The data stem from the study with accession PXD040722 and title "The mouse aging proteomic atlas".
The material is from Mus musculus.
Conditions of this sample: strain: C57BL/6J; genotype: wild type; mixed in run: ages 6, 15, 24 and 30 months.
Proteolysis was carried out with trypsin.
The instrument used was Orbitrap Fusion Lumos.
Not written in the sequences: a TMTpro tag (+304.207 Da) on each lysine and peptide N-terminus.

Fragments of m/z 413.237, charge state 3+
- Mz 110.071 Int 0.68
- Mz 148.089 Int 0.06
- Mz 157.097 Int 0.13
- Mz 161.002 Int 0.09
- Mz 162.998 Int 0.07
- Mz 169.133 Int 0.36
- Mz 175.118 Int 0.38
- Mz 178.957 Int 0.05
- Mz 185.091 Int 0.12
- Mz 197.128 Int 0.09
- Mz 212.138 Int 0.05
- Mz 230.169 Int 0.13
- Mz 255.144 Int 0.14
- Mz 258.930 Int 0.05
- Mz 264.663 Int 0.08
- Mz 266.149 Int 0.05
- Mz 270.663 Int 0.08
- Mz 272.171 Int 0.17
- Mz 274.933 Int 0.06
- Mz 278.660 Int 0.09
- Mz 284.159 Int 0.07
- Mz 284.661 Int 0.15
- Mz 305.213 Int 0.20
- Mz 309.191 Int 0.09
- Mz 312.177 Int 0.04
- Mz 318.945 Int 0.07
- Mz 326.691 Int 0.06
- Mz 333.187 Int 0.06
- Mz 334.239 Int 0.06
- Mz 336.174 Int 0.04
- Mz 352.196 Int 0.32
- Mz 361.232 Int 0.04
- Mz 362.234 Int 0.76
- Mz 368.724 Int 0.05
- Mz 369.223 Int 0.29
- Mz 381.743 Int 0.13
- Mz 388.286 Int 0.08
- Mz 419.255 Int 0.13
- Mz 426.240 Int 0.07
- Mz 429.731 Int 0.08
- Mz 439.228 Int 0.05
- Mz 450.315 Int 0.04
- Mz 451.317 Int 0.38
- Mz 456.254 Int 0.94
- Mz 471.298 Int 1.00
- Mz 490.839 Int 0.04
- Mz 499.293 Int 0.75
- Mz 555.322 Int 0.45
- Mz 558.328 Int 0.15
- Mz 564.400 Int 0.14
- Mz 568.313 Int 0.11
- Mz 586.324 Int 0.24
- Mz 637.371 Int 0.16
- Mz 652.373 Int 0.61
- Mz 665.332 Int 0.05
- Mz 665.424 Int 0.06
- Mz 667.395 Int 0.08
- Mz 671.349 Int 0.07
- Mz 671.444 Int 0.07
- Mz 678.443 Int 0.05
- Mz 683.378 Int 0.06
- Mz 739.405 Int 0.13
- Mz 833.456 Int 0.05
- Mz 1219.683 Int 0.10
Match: GHSPVSPPR
Match confidence: confident, 99%
Modifications: only the fixed ones
Elemental formula: C48[13C]7H89N15[15N]2O15
Share of listed intensity explained: 76%
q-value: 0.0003
Species: Mus musculus
Measured neutral mass: 1236.689 Da
Residues the ladder does not order: none
Peak annotations:
m/z 175.118: y1
m/z 272.171: y2
m/z 369.223: y3
m/z 456.254: y4
m/z 555.322: y5
m/z 652.373: y6
m/z 326.691: y6++
m/z 739.405: y7
m/z 362.234: b1
m/z 499.293: b2
m/z 586.324: b3
m/z 683.378: b4
m/z 255.144: y2-NH3
m/z 352.196: y3-NH3
m/z 439.228: y4-NH3
m/z 429.731: y8-H2O++
m/z 568.313: b3-H2O
m/z 284.661: b3-H2O++
m/z 333.187: b4-H2O++
m/z 426.240: b6-H2O++
m/z 334.239: a1
m/z 471.298: a2
m/z 558.328: a3
m/z 157.097: SP-CO internal
m/z 169.133: PV-CO internal
m/z 185.091: SP internal
m/z 197.128: PV internal
m/z 266.149: SPV-H2O internal
m/z 284.159: SPV internal
m/z 110.071: immonium H
m/z 305.213: intact tag